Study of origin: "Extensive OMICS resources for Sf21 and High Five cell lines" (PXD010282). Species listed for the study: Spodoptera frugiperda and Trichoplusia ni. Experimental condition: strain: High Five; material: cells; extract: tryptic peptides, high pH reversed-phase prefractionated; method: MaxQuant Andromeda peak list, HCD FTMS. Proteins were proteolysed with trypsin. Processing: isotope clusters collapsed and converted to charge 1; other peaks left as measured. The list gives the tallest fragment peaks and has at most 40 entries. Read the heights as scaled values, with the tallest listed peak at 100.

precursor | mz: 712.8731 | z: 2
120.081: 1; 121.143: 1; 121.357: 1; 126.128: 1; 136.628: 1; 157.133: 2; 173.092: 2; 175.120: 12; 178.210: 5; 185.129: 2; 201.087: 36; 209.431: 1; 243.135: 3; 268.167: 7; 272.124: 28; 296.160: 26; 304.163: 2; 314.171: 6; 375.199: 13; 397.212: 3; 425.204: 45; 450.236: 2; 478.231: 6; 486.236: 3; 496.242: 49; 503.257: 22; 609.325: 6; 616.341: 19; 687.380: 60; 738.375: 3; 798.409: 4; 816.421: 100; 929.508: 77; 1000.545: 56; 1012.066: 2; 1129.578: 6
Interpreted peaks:
m/z 175.12: y1
m/z 304.16: y2
m/z 375.20: y3
m/z 503.26: y4
m/z 616.34: y5
m/z 687.38: y6
m/z 816.42: y7
m/z 929.51: y8
m/z 1000.55: y9
m/z 1129.58: y10
m/z 296.16: b3
m/z 425.20: b4
m/z 496.24: b5
m/z 609.33: b6
m/z 738.38: b7
m/z 486.24: y4-NH3
m/z 798.41: y7-H2O
m/z 478.23: b5-H2O
m/z 268.17: a3
m/z 157.13: int. LA-CO
m/z 173.09: int. AE-CO
m/z 185.13: int. LA
m/z 201.09: int. AE
m/z 243.14: int. LE
m/z 272.12: int. AEA
m/z 314.17: int. LAE
Interpretation: (pyro)-QLAEALEALQAER - secure, 99%
Mods: cyclisation to pyroglutamate on the N-terminus | Elemental formula: C61H101N17O22 | Error: +0.7 ppm | Matched intensity: 97% | Stretches of unproven order: Q1-A3